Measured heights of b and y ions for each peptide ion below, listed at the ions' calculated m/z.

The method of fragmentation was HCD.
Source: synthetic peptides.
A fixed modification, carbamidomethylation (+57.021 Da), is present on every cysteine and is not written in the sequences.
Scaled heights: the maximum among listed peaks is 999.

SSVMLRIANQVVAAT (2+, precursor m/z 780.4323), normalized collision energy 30
1369.76 (100) "b_13+" / 1298.72 (230) "b_12+" / 1199.66 (380) "b_11+" / 1100.59 (370) "b_10+" / 1042.60 (20) "y_10+" / 972.53 (130) "b_9+" / 858.49 (210) "b_8+" / 787.45 (60) "b_7+"
685.38 (40) "b_13++" / 674.37 (100) "b_6+" / 649.87 (80) "b_12++" / 600.33 (500) "b_11++" / 550.80 (999) "b_10++" / 518.26 (20) "b_5+" / 486.77 (80) "b_9++" / 405.18 (40) "b_4+"
361.21 (40) "y_4+" / 274.14 (70) "b_3+" / 262.14 (30) "y_3+" / 191.10 (120) "y_2+" / 175.07 (30) "b_2+" / 120.07 (90) "y_1+"

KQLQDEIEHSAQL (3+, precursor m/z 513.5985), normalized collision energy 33
1279.63 (20) "b_11+" / 1121.56 (20) "b_9+" / 1041.48 (10) "y_9+" / 984.50 (240) "b_8+" / 855.46 (80) "b_7+" / 797.42 (30) "y_7+" / 742.37 (340) "b_6+" / 704.35 (340) "b_12++"
684.33 (60) "y_6+" / 640.32 (480) "b_11++" / 613.33 (450) "b_5+" / 604.80 (729) "b_10++" / 561.28 (549) "b_9++" / 555.29 (70) "y_5+" / 498.30 (110) "b_4+" / 371.69 (40) "b_6++"
370.24 (290) "b_3+" / 307.17 (60) "b_5++" / 260.16 (30) "y_2+" / 257.16 (130) "b_2+" / 249.66 (50) "b_4++" / 132.10 (999) "y_1+"

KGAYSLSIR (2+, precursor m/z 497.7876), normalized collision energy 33
866.47 (999) "y_8+" / 809.45 (240) "y_7+" / 738.41 (210) "y_6+" / 707.37 (20) "b_7+" / 575.35 (240) "y_5+" / 488.32 (70) "y_4+" / 420.22 (30) "b_4+" / 375.24 (40) "y_3+"
257.16 (30) "b_3+" / 186.12 (40) "b_2+" / 175.12 (80) "y_1+"

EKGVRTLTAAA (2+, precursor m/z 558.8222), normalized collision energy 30
1027.59 (120) "b_10+" / 956.55 (639) "b_9+" / 885.52 (190) "b_8+" / 859.50 (869) "y_9+" / 784.47 (190) "b_7+" / 703.41 (130) "y_7+" / 514.30 (999) "b_10++" / 494.30 (140) "y_10++"
478.78 (749) "b_9++" / 443.26 (190) "b_8++" / 333.18 (70) "y_4+" / 315.17 (60) "b_3+" / 258.14 (60) "b_2+" / 232.13 (170) "y_3+" / 161.09 (809) "y_2+"

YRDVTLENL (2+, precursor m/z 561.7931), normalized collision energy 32
991.48 (370) "b_8+" / 877.44 (999) "b_7+" / 748.40 (769) "b_6+" / 635.31 (559) "b_5+" / 534.27 (170) "b_4+" / 435.20 (130) "b_3+" / 375.19 (20) "y_3+" / 374.70 (30) "b_6++"
320.17 (50) "b_2+" / 318.16 (20) "b_5++" / 246.14 (270) "y_2+" / 132.10 (190) "y_1+"